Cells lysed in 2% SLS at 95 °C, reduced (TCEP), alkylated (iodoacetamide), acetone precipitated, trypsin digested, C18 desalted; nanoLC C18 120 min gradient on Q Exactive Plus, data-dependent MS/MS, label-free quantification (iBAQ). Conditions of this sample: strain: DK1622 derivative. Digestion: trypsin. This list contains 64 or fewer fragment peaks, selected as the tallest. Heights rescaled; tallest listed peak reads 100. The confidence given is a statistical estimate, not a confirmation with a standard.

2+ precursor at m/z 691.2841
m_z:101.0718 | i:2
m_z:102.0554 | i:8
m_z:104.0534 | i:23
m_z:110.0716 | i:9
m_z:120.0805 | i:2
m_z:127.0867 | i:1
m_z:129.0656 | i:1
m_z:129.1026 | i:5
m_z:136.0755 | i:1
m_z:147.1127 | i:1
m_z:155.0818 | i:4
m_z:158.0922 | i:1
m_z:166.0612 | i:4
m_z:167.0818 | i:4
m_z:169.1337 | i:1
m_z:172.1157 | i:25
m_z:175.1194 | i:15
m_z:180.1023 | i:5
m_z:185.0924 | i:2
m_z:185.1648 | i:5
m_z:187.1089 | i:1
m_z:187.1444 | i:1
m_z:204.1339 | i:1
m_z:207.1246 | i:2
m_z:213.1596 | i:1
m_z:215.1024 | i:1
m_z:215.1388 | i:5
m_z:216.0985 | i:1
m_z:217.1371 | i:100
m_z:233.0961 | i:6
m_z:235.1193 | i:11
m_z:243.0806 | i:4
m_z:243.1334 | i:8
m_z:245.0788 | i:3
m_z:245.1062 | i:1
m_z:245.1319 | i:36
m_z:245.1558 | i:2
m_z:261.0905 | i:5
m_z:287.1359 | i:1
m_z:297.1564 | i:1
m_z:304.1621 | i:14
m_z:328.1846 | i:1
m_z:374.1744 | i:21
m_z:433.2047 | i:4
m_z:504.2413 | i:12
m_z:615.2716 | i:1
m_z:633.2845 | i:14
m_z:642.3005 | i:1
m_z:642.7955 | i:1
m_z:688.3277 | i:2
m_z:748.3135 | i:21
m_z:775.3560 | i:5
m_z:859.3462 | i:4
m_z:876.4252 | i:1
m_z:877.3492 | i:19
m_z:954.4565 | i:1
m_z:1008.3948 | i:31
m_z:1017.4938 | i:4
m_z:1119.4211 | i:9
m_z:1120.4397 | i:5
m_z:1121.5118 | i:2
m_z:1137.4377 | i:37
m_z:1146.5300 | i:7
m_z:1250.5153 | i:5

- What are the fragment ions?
  y1 +R = 175.1194, y2 +E = 304.1621, y3 +E = 433.2047, y4 +A = 504.2413, y5 +E = 633.2845, y6 +D = 748.3135, y7 +E = 877.3492, y8 +M = 1008.3948, y9 +E = 1137.4377, y10 +L = 1250.5153, b2 +ML = 245.1319, b3 +E = 374.1744, y1-17 = 158.0922, y2-17 = 287.1359, y5-18 = 615.2716, y7-18 = 859.3462, y9-18 = 1119.4211, a2 = 217.1371, int. LE-28 = 215.1388, int. EM-28 = 233.0961, int. EM-18 = 243.0806, int. LE = 243.1334, int. ED = 245.0788, int. EM = 261.0905, immonium E = 102.0554, immonium M = 104.0534

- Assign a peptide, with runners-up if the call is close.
  MLEMEDEAEER
How sure: 99%

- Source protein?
  Uncharacterized protein (MXAN_3368, Q1D708), residues 185 to 195.

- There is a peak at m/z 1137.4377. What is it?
  The peak at m/z 1137.4377 is the ion y9, which here means the last 9 residues (EMEDEAEER), charge 1+.